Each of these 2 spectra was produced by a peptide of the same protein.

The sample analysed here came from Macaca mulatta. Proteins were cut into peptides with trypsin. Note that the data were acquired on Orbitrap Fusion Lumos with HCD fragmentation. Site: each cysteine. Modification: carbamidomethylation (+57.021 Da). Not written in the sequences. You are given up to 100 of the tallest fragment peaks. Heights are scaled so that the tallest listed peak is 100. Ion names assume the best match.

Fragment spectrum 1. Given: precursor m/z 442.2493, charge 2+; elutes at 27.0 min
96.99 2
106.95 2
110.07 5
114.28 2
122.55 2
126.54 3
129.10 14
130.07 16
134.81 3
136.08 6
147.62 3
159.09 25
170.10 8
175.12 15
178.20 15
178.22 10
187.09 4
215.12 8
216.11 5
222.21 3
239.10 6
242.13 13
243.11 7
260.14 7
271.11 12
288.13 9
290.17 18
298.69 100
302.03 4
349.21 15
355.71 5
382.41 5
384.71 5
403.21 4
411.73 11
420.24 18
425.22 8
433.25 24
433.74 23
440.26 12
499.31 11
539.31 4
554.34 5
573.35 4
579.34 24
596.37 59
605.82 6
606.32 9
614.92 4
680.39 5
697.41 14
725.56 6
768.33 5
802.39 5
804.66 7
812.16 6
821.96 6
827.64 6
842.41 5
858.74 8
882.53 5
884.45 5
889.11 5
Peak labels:
m/z 175.12: y1 +R
m/z 499.31: y4 +PRA
m/z 596.37: y5 +P
m/z 298.69: y5 2+
m/z 697.41: y6 +T
m/z 349.21: y6 2+
m/z 288.13: b2 +WT
m/z 579.34: y5-NH3
m/z 290.17: y5-NH3 2+
m/z 680.39: y6-NH3
m/z 260.14: a2
m/z 433.25: parent-H2O 2+
m/z 433.74: parent-NH3 2+
m/z 159.09: immonium W
Best match: WTPPRAR (98%)

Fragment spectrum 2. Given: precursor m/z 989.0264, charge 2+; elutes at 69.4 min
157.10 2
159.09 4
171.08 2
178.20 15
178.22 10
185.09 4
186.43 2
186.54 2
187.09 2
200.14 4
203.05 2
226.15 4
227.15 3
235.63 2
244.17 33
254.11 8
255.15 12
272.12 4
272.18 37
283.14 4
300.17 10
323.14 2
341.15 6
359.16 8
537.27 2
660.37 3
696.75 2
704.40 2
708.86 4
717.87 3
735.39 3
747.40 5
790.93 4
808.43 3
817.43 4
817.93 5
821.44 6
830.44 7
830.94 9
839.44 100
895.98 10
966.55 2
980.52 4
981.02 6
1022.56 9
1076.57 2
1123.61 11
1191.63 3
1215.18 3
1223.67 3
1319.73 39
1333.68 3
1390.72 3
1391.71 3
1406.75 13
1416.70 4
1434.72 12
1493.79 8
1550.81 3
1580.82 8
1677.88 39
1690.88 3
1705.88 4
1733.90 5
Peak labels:
m/z 244.17: y2 +PK
m/z 1022.56: y9
m/z 1123.61: y10 +T
m/z 1319.73: y12 +PV
m/z 660.37: y12 2+
m/z 1406.75: y13 +S
m/z 1493.79: y14 +S
m/z 747.40: y14 2+
m/z 1580.82: y15 +S
m/z 1677.88: y16 +P
m/z 839.44: y16 2+
m/z 895.98: y17 2+ +L
m/z 300.17: b2 +WL
m/z 226.15: y2-H2O
m/z 830.44: y16-H2O 2+
m/z 830.94: y16-NH3 2+
m/z 272.18: a2
m/z 157.10: internal PS-CO
m/z 185.09: internal PS
m/z 254.11: internal PSS-H2O
m/z 272.12: internal PSS
m/z 359.16: internal PSSS
m/z 159.09: immonium W
Best match: WLPSSSPVTGYRVTTTPK (99%)

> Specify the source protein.
Fibronectin (FN1, G7N8U7).